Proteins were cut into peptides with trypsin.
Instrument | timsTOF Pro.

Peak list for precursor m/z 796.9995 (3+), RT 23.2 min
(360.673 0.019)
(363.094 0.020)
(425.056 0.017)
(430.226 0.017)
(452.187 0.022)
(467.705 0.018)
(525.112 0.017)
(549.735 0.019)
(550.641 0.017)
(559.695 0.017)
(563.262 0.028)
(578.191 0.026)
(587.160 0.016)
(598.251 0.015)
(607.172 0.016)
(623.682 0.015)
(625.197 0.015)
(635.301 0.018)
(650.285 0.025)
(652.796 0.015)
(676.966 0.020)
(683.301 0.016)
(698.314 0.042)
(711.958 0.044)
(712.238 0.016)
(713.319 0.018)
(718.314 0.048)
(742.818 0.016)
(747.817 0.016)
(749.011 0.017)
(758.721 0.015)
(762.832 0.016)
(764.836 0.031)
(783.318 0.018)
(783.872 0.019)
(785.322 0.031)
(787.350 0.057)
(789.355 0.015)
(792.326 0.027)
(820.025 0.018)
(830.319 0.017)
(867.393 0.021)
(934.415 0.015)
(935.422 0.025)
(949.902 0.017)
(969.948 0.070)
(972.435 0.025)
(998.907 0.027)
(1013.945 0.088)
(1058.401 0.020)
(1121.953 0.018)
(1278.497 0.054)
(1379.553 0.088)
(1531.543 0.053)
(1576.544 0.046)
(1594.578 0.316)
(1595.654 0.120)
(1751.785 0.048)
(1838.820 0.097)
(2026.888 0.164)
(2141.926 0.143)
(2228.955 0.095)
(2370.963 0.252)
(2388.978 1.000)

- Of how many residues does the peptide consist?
  Number of residues: 20.

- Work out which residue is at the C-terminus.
  Lysine (K).

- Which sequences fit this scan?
    C(cam)SDSTSDLEKAC(cam)TFHSC(cam)QQK (confident, 99%)

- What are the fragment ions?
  {"b3": 363.094, "y7++": 467.705, "y4": 563.262, "y9++": 598.251, "y5": 650.285, "y6": 787.350, "y14-H2O++": 867.393, "y7": 934.415, "y17++": 1013.945, "b19++": 1121.953, "y14": 1751.785, "y15": 1838.820, "y17": 2026.888, "y18": 2141.926, "y19": 2228.955, "prec": 2388.978}

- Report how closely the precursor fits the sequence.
  The theoretical m/z is 797.0000, which gives an error of -0.6 ppm.

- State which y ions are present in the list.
  y4, y5, y6, y7, y9, y14, y15, y17, y18 and y19.

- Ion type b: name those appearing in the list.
  b3 and b19.

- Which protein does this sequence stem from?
  Serotransferrin-1 (tf1, P80426, Salmo salar), residues 670 to 689; number of other genes with the same peptide: 8.